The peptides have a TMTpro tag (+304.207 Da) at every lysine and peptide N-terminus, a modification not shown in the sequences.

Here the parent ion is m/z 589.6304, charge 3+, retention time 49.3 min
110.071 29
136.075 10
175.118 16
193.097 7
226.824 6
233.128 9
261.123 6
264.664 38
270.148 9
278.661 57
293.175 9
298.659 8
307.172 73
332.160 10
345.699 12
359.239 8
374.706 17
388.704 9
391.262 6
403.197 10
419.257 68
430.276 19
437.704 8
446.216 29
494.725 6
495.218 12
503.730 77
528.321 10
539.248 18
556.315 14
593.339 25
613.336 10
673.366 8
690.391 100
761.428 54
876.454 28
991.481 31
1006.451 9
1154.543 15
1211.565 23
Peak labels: 175.118 is y1; 359.239 is y3; 430.276 is y4; 593.339 is y5; 690.391 is y6; 345.699 is y6++; 761.428 is y7; 876.454 is y8; 991.481 is y9; 1154.543 is y10; 1211.565 is y11; 419.257 is b1; 556.315 is b2; 278.661 is b2++; 613.336 is b3; 307.172 is b3++; 388.704 is b4++; 446.216 is b5++; 1006.451 is b6; 503.730 is b6++; 539.248 is b7++; 673.366 is y6-NH3; 270.148 is b2-NH3++; 298.659 is b3-NH3++; 437.704 is b5-NH3++; 494.725 is b6-H2O++; 495.218 is b6-NH3++; 391.262 is a1; 528.321 is a2; 233.128 is int. PY-CO; 261.123 is int. PY; 332.160 is int. APY; 403.197 is int. APYA; 110.071 is imm(H); 136.075 is imm(Y)
Proposed peptides: {"NHGYDDAPYAALR": "almost certain"}
Mods: only the fixed ones | Formula: C72[13C]7H116N20[15N]2O24 | Theoretical neutral mass: 1765.8708 Da | Mass error: -0.8 ppm | Intensity explained: 92% | Bonds covered: 11 of 12 | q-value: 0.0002 | Taxon: Bdellovibrio bacteriovorus | Measured neutral mass: 1765.869 Da

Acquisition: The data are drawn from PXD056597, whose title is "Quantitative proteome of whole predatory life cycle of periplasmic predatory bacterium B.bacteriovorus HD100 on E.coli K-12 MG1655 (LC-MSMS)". Biological source: Bdellovibrio bacteriovorus HD100. Experimental condition: strain: HD100 and K-12 MG1655; material: cell pellet; genotype: wild type; medium: Ca/HEPES buffer. The peptides result from digestion with trypsin. Data acquired on Orbitrap Fusion Lumos.